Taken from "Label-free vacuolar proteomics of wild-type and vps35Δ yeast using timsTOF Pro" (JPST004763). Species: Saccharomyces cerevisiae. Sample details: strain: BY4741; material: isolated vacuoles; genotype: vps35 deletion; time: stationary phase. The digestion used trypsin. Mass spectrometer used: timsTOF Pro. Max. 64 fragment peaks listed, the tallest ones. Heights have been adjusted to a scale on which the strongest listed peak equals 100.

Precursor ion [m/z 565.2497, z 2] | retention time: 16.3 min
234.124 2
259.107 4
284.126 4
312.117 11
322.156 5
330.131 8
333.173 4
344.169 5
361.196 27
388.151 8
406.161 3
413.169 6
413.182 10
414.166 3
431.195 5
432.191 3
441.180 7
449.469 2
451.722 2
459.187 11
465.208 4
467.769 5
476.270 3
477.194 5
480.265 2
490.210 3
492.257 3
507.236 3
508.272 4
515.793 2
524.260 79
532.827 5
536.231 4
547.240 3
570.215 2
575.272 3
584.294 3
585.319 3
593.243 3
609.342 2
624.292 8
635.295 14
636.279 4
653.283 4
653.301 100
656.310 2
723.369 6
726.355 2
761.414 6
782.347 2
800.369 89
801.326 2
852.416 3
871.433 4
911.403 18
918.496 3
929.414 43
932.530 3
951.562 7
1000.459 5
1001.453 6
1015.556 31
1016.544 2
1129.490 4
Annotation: 312.117 (b3-H2O), 330.131 (b3), 344.169 (y2-NH3), 361.196 (y2), 388.151 (internal EFE-H2O), 406.161 (internal EFE), 459.187 (b4-H2O), 465.208 (y6++), 477.194 (b4), 507.236 (y3-NH3), 524.260 (y3), 635.295 (y4-H2O), 636.279 (y4-NH3), 653.301 (y4), 782.347 (y5-H2O), 800.369 (y5), 911.403 (y6-H2O), 929.414 (y6), 1000.459 (y7), 1001.453 (y7 isotope), 1129.490 (precursor)
Peptide call: EAEFEYWR
Assignment confidence: firm
Molecular formula: C53H68N12O16 | Calculated monoisotopic mass: 1128.4876 Da | Precursor mass error: -2.5 ppm | Intensity explained: 70% | Cleavages seen: 6 of 7 | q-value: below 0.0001 | Species: Saccharomyces cerevisiae | Neutral mass: 1128.485 Da